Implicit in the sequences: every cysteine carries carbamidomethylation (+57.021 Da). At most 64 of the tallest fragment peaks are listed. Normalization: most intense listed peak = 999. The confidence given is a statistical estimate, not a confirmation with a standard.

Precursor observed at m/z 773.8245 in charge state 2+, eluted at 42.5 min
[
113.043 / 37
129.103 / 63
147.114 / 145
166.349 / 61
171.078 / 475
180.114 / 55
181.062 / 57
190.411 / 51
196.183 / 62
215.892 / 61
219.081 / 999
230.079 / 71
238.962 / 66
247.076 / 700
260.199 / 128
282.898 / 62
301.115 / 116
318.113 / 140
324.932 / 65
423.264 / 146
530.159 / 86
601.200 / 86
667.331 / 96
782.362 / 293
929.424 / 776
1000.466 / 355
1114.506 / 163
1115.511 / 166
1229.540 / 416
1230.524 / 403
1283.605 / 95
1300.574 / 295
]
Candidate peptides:
1) DMADNAFDDEYLK (99%)
Precursor mass error: +3.3 ppm; Bonds covered: 10 of 12; Precursor neutral mass: 1545.634 Da; Order not fixed by the main ion series: D1-M2, D9-E10
Peak assignments:
| m/z | ion |
|---|---|
| 147.114 | y1 +K |
| 260.199 | y2 +L |
| 423.264 | y3 +Y |
| 667.331 | y5 +DE |
| 782.362 | y6 +D |
| 929.424 | y7 +F |
| 1000.466 | y8 +A |
| 1114.506 | y9 +N |
| 1229.540 | y10 +D |
| 1300.574 | y11 +A |
| 247.076 | b2 +DM |
| 318.113 | b3 +A |
| 129.103 | y1-H2O |
| 530.159 | b5-NH3 |
| 601.200 | b6-NH3 |
| 219.081 | a2 |
| 230.079 | int. DN |
| 301.115 | int. ADN |
| 1115.511 | y9 13C |

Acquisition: The origin of the sample is Homo sapiens. Fragmented by HCD.